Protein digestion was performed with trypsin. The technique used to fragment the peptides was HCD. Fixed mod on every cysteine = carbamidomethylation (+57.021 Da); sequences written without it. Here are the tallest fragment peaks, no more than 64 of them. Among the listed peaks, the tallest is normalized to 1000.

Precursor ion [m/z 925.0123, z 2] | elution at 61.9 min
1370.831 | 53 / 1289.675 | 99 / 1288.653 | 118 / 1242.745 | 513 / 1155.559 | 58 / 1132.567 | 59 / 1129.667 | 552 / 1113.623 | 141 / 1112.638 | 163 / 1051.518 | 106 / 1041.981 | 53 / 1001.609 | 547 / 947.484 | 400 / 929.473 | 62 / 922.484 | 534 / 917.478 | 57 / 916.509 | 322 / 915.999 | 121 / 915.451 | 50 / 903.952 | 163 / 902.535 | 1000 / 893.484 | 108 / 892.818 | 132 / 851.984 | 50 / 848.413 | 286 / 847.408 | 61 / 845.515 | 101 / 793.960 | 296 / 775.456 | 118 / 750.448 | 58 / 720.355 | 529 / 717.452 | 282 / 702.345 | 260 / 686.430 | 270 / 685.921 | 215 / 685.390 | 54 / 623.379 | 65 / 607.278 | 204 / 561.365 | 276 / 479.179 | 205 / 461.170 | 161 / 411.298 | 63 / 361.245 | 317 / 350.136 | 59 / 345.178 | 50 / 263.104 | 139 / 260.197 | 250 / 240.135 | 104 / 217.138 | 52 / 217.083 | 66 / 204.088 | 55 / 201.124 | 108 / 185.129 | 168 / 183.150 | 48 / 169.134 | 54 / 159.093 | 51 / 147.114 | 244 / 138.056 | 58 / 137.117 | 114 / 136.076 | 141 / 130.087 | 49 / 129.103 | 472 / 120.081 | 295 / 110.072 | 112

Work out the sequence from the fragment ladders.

The precursor, m/z 925.0123 with charge state 2+, has neutral mass 1848.010 Da.

y series (read from the C-terminus; start 19.018, water plus a proton):
y1 147.114: +128.096 = K
y2 260.197: +113.083 = L/I
y3 361.245: +101.048 = T
y5 561.365: +200.120 = possibly L/I + S, or T + V
y(n) 717.452: +156.087 = possibly R, or G + V
y(n) 845.515: +128.063 = Q
y(n) 902.535: +57.020 = G
y(n) 1001.609: +99.074 = V
y(n) 1129.667: +128.058 = Q
y(n) 1242.745: +113.078 = L/I
y(n) 1370.831: +128.086 = K
MH+ minus the last y ion: 478.19 = a gap, left open

Stepping through the b ions from the N-terminus, beginning from a proton (1.007):
b2 263.104: +262.097 = possibly D + F, or M + M
b3 350.136: +87.032 = S
b4 479.179: +129.043 = E
b5 607.278: +128.099 = K
b6 720.355: +113.077 = L/I
b7 848.413: +128.058 = Q
b8 947.484: +99.071 = V
b10 1132.567: +185.083 = possibly A + N, or G + Q
b(n) 1288.653: +156.086 = possibly R, or G + V

These steps get as far as (262.097 Da)SEKLQVGQ(156.086 Da)(200.120 Da)TLK, leaving the gaps open. L is written for L/I.

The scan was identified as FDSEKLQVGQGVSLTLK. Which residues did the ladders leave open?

FD weighs 262.095, for the gap of 262.097.
GV weighs 156.090, for the gap of 156.086.
SL weighs 200.116, for the gap of 200.120.
Calculated mass 1847.999 Da; observed 1848.010 Da.

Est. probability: 99%
Labelled peaks:
mz,ion
902.54,y9
1129.67,y11
1001.61,y10
720.36,b6
1242.75,y12
129.10,y1-H2O
947.48,b8
916.51,parent-NH3++
361.25,y3
793.96,y15++
120.08,F immonium
848.41,b7
717.45,y7
561.37,y5
702.35,b6-H2O
260.20,y2
147.11,y1
685.92,y13++
479.18,b4
607.28,b5
1112.64,y11-NH3
461.17,b4-H2O
263.10,b2
916.00,parent-H2O++
1288.65,b12
201.12,SL internal
845.52,y8
217.08,SE internal
929.47,b8-H2O
1132.57,b10
350.14,b3
750.45,y14++
1370.83,y13
345.18,SEK internal
130.09,y1-NH3